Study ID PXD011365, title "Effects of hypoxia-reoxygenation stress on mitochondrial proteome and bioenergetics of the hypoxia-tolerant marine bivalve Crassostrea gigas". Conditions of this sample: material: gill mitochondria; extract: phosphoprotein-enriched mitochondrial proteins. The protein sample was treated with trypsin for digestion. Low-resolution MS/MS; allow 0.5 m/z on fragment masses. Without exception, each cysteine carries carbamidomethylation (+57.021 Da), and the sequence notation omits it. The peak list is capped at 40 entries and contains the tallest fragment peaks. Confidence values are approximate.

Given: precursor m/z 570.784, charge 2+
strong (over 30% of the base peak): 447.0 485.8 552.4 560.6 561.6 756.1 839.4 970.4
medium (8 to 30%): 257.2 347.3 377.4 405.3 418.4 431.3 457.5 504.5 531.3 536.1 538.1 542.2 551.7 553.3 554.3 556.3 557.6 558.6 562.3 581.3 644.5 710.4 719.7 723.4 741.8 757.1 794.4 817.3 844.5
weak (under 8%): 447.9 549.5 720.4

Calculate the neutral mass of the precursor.
Using (m/z − 1.00728) × 2, the mass is 1139.553 Da.

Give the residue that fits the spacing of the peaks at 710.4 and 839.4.
The interval measures 129.0 and matches glutamate (E), residue mass 129.0.

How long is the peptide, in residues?
Its length is 10 residues.

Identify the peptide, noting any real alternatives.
{"GLMEEYASIK": "99%"}

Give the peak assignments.
y3 +SIK (347.3); y4 +A (418.4); y5 +Y (581.3); y6 +E (710.4); y7 +E (839.4); y8 +M (970.4); y8^2 (485.8); b4 (431.3); b6 +EY (723.4); b7 +A (794.4); b5-H2O (542.2); p-H2O^2 (561.6)